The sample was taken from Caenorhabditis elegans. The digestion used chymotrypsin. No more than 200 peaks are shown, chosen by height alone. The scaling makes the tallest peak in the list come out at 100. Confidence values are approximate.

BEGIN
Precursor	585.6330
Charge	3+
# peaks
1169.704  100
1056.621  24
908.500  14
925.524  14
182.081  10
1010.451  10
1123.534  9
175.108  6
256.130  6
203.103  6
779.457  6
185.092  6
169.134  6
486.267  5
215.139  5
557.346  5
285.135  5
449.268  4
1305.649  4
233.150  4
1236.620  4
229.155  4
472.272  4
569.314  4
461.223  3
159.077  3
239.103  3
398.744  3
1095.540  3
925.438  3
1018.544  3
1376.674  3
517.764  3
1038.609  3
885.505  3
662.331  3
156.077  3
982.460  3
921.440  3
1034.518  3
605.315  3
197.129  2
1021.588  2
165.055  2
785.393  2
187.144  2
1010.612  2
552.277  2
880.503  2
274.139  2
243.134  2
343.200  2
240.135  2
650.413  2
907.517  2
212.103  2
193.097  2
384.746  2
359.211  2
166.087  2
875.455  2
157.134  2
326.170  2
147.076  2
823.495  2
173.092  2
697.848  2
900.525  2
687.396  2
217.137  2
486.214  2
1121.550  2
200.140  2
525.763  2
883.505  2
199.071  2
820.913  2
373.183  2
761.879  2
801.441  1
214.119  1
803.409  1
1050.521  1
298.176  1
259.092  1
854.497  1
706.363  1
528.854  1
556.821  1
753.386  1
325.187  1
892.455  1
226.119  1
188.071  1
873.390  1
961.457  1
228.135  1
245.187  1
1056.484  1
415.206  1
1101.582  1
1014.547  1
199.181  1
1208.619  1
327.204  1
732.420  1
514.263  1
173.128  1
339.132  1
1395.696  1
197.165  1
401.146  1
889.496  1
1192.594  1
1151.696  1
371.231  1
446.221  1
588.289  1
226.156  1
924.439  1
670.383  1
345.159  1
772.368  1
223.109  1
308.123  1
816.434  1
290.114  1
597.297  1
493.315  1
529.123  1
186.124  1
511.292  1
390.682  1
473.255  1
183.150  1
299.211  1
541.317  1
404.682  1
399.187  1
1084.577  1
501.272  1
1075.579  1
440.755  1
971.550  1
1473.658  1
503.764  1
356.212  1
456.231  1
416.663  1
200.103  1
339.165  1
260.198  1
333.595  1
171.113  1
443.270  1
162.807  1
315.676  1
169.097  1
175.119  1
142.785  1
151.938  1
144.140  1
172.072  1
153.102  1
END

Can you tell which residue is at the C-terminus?
Leucine or isoleucine [L/I].

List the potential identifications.
TTAAC[Carbamidomethyl]PDRHLISAQTL (99%)

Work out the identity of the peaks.
y2 233.150 | y9 1038.609 | b2 203.103 | b3 274.139 | b8 873.390 | b9 1010.451 | b10 1123.534 | b11 1236.620 | b12^2 662.331 | b13^2 697.848 | b14^2 761.879 | y2-H2O 215.139 | y3-H2O 343.200 | y5-H2O 501.272 | y9-NH3 1021.588 | y9-NH3^2 511.292 | b2-H2O 185.092 | b3-H2O 256.130 | b12-H2O 1305.649 | b13-H2O 1376.674 | a2 175.108 | a9 982.460 | a10 1095.540 | a11 1208.619

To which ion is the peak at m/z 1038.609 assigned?
m/z 1038.609: y9, the last 9 residues (RHLISAQTL), charge 1+.

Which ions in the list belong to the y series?
y2 and y9.

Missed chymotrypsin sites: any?
Yes: after L10 (1 in all).

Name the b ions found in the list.
b2, b3, b8, b9, b10, b11, b12, b13 and b14.